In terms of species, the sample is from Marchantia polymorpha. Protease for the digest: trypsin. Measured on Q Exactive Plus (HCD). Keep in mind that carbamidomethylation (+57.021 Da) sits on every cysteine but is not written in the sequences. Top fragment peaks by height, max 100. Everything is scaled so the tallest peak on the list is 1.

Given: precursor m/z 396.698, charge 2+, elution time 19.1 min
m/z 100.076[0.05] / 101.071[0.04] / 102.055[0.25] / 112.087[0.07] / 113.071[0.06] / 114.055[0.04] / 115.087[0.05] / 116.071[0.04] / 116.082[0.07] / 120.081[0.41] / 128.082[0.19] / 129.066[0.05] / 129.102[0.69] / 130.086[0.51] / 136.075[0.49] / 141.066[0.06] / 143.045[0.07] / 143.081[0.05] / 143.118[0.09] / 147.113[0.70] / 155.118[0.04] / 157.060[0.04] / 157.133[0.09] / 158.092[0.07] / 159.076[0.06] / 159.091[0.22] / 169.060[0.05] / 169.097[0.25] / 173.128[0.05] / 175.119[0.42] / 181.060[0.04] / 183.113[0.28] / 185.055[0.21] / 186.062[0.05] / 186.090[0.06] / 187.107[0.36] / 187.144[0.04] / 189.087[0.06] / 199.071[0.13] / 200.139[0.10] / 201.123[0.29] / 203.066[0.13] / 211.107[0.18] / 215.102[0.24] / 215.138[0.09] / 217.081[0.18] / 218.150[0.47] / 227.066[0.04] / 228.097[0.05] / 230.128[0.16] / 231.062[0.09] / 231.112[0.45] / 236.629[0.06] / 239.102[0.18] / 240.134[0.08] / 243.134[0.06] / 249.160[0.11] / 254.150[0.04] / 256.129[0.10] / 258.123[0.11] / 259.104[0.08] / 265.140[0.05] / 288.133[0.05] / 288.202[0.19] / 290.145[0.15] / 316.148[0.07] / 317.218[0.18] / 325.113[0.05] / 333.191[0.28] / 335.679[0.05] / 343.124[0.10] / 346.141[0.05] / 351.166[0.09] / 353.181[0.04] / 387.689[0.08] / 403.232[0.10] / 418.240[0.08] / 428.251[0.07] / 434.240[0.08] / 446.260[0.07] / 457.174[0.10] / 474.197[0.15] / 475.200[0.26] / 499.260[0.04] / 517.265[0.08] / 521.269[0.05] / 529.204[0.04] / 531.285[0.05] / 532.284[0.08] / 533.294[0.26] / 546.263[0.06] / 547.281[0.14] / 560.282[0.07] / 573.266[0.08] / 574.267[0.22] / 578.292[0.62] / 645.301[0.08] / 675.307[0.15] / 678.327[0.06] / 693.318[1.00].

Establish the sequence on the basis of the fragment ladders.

The neutral mass of the precursor (m/z 396.698, 2+) is 791.381 Da.

Stepping through the y ions from the C-terminus, beginning from water plus a proton (19.018):
y1 147.113: +128.095 = K
y2 333.191: +186.078 = W
y3 434.240: +101.049 = T
y4 521.269: +87.029 = S
y5 578.292: +57.023 = G
y6 693.318: +115.026 = D
Remaining mass between the last y ion and MH+: 99.07 = V

matched_peptide = VDGSTWK; calculated_mass = 791.381 Da.

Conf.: 99%
Explained peaks:
- y1, 147.113
- y2, 333.191
- y3, 434.240
- y4, 521.269
- y5, 578.292
- y6, 693.318
- b2, 215.102
- y1-H2O, 129.102
- y1-NH3, 130.086
- y5-H2O, 560.282
- y6-H2O, 675.307
- a2, 187.107
- parent-H2O^2+, 387.689
- Imm-W, 159.091